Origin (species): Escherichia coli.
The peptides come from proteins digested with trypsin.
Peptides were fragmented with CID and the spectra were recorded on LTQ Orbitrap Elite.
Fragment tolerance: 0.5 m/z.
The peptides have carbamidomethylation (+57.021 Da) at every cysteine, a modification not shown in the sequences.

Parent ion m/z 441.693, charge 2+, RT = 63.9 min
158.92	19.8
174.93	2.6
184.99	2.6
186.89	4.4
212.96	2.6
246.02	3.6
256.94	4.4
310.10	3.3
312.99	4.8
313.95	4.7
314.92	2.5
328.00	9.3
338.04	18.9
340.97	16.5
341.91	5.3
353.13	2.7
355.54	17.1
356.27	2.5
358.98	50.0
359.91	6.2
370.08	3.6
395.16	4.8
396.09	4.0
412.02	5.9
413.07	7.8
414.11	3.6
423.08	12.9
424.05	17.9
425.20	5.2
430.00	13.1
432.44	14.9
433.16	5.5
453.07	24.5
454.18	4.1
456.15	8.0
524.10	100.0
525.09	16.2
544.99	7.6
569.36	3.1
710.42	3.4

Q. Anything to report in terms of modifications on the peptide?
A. No.

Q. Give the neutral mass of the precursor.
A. It comes to 881.371 Da, via (m/z − 1.00728) × 2.

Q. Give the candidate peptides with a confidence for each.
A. DGWADYR (confidence 99%)

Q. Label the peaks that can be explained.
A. 158.92: imm. W; 174.93: y1; 338.04: y2; 340.97: b3-H2O; 355.54: y5++; 358.98: b3; 359.91: b3 isotope; 412.02: b4-H2O; 430.00: b4; 432.44: p-H2O++; 453.07: y3; 454.18: y3 isotope; 524.10: y4; 525.09: y4 isotope; 544.99: b5

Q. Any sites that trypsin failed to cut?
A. Zero.

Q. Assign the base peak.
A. The ion at m/z 524.10 is y4, corresponding to the last 4 residues (ADYR), charge 1+.